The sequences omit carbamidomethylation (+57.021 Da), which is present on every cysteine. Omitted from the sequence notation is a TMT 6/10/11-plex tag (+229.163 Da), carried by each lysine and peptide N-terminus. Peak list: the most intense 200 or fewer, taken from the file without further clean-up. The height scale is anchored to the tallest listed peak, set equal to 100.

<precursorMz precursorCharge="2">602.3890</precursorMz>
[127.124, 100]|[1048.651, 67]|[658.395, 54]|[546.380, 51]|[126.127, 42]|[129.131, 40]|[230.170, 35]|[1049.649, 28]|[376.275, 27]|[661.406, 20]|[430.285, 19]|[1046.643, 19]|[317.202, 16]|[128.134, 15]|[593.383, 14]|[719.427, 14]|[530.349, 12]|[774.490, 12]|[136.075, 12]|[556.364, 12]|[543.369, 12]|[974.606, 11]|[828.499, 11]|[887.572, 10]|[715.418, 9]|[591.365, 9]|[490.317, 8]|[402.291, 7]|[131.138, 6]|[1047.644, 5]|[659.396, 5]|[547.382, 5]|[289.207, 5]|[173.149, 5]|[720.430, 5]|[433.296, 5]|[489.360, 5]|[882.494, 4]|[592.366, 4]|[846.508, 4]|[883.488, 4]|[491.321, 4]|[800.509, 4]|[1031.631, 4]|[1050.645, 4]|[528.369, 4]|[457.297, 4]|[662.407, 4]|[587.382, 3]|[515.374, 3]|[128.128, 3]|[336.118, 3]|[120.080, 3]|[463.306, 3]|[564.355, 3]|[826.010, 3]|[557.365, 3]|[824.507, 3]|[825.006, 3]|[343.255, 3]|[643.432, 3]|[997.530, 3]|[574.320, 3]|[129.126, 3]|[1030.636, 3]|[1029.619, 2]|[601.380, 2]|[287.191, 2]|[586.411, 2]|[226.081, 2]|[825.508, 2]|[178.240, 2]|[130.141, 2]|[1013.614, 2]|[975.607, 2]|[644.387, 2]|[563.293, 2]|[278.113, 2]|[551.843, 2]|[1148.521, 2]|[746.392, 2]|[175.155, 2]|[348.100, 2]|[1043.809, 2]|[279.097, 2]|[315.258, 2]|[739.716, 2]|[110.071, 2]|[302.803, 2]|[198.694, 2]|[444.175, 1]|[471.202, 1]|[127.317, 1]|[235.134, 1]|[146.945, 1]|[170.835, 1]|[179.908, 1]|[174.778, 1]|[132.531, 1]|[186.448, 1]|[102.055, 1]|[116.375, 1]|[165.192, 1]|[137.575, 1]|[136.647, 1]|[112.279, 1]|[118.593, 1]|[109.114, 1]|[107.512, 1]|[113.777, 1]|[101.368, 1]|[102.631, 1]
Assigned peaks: y1+ at 376.275, y2+ at 489.360, y3+ at 546.380, y4+ at 661.406, y5+ at 774.490, y6+ at 887.572, b1+ at 317.202, b2+ at 430.285, b3+ at 543.369, b4+ at 658.395, b5+ at 715.418, b6+ at 828.499, y3-H2O+ at 528.369, a1+ at 289.207, a2+ at 402.291, a3+ at 515.374, a6+ at 800.509, parent-H2O++ at 593.383, whole tag at 230.170, reporter at 126.127, reporter at 127.124, reporter at 128.128, reporter at 128.134, reporter at 129.126, reporter at 129.131, reporter at 130.141, reporter at 131.138, y3+ isotope at 547.382, b4+ isotope at 659.396, y4+ isotope at 662.407
Suggested sequence: SLIDGIK
Certainty: 80%
Other possibilities: SILDGLK - 15%
Mass alone cannot separate the I and L versions.

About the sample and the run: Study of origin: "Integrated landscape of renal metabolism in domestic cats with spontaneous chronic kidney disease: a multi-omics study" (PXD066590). The specimen is from Felis catus. Recorded for this sample: material: kidney cortex. Enzymatic digestion was performed using trypsin. The instrument in this experiment was Orbitrap Fusion Lumos.